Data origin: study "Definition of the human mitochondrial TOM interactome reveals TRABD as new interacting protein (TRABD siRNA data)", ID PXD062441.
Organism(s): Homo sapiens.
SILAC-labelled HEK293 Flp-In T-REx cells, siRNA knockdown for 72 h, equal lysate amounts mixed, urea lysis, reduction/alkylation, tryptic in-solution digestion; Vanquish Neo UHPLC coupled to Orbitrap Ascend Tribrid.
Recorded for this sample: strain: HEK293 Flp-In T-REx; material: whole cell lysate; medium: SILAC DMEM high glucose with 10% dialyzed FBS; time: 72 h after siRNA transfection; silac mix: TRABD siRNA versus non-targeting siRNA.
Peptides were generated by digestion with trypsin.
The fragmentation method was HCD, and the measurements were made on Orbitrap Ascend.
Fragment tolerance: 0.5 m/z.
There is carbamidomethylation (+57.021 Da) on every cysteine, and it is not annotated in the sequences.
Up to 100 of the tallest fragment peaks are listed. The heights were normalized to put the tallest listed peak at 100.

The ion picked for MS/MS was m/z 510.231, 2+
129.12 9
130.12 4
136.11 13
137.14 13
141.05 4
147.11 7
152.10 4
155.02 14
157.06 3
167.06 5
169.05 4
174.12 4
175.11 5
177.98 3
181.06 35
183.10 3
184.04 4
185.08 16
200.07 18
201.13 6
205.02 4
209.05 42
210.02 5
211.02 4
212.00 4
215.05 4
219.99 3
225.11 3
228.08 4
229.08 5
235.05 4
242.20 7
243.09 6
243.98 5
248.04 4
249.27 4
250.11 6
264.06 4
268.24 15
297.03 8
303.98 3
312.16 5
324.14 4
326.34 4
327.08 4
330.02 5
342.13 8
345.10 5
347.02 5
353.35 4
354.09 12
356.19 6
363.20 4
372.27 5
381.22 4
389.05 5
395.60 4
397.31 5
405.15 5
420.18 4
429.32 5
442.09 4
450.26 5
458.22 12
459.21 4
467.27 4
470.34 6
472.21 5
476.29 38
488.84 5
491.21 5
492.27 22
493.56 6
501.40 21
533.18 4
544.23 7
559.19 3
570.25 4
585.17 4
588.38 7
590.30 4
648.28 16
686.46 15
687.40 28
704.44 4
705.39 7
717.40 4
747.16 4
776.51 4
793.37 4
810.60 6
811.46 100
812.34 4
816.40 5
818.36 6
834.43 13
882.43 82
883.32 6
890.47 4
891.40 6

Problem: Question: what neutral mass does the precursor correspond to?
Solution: Mass (neutral) 1018.447 Da, computed as (m/z − 1.00728) × 2.

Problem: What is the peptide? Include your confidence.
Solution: HAYGDQYR[+10.0083], probability 99%

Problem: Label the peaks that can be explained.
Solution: 185.08 (y1) | 476.29 (y3) | 648.28 (y5) | 811.46 (y6) | 882.43 (y7) | 209.05 (b2) | 372.27 (b3) | 544.23 (b5) | 458.22 (y3-H2O) | 793.37 (y6-H2O) | 354.09 (b3-H2O) | 818.36 (b7-NH3) | 181.06 (a2) | 501.40 (parent-H2O 2+) | 136.11 (imm(Y)) | 812.34 (y6 isotope) | 883.32 (y7 isotope)

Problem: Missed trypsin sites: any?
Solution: No site was missed.